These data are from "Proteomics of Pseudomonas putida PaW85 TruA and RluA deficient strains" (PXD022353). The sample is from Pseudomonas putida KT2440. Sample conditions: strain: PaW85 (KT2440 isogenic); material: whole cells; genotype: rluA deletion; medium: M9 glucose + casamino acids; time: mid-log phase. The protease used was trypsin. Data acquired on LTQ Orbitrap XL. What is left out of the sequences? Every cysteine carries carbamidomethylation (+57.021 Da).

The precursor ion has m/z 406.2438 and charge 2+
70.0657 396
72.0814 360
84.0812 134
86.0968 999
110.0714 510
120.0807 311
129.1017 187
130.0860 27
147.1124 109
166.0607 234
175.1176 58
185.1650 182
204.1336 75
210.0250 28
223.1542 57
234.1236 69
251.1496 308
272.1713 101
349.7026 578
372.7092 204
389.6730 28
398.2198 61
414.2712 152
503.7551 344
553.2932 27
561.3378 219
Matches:
  IHFPLGK (prob. 70%)
  IHFPIGK (prob. 30%)
Annotated peaks (best match): imm L/I 86.0968, y6(2+) 349.7026, imm H 110.0714, imm P 70.0657, imm F 120.0807, b2 251.1496, y5 561.3378, y1-H2O 129.1017, y4 414.2712, imm K-NH3 84.0812, y1 147.1124, y2 204.1336, b3 398.2198, a2 223.1542, y1-NH3 130.0860